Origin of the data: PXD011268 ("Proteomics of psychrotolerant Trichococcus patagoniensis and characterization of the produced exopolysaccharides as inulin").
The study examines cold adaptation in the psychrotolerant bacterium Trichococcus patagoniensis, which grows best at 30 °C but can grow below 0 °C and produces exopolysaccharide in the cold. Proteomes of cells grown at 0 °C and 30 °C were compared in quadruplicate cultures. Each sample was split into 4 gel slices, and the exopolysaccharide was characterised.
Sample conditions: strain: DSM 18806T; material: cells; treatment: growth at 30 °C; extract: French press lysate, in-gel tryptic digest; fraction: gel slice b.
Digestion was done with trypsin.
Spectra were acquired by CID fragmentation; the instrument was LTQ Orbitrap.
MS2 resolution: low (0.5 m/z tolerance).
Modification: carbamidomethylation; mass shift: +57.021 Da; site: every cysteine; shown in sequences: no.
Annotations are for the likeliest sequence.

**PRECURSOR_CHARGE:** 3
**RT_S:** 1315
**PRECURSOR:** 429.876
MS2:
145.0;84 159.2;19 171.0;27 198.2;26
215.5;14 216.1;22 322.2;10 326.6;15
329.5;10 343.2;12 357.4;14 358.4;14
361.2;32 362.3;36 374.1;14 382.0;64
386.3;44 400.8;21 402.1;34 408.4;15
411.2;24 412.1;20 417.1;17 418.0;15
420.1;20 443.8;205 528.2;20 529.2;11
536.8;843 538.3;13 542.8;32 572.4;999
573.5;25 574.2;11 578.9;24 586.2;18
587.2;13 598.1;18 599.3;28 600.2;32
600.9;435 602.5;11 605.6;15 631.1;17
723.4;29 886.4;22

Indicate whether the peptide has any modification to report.
Negative.

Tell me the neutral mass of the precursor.
Result 1286.606 Da; calc: (m/z − 1.00728) × 3.

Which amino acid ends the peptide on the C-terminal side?
It is arginine (R).

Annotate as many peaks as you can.
361.2: y3 +GER, 723.4: y6 +AYK, 362.3: y6 2+, 886.4: y7 +Y, 443.8: y7 2+, 536.8: y8 2+ +W, 572.4: y9 2+ +A, 382.0: y9 3+, 600.9: y10 2+ +G, 145.0: b2 +SG, 216.1: b3 +A, 402.1: b4 +W

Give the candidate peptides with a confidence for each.
SGAWYAYKGER, probability 99%

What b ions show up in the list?
b2, b3 and b4.

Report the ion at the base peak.
Assignment for m/z 572.4: y9 2+, i.e. the last 9 residues (AWYAYKGER), charge 2+.

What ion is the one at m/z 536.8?
You are looking at y8 2+ at m/z 536.8, which corresponds to the last 8 residues (WYAYKGER), charge 2+.